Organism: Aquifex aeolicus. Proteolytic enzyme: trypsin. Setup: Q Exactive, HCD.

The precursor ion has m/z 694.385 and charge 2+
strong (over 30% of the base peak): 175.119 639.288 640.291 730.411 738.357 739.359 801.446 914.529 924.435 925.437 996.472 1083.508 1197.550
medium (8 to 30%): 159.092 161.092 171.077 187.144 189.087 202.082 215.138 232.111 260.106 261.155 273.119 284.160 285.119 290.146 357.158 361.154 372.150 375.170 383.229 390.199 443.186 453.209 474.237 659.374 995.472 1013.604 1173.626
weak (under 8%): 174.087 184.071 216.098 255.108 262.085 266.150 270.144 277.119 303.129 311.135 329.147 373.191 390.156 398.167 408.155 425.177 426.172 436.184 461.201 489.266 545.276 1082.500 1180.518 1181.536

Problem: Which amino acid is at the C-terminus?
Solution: K = lysine.

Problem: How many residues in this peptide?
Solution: Residues: 14.

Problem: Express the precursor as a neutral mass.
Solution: 1386.755 Da, found by subtracting 1.00728 from the m/z and multiplying the difference by 2.

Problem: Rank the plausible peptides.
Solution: ITC[Carbamidomethyl]VLAAGLVEGGK
Match confidence: 0.99

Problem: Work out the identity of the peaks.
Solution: 187.14: a2, 215.14: b2, 261.16: y3, 357.16: b3-H2O, 361.15: internal-TC[Carbamidomethyl]V, 373.19: internal-C[Carbamidomethyl]VL, 375.17: b3, 390.20: y4, 474.24: b4, 489.27: y5, 659.37: y7, 730.41: y8, 801.45: y9, 914.53: y10, 1013.60: y11, 1173.63: y12

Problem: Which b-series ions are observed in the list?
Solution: b2, b3 and b4.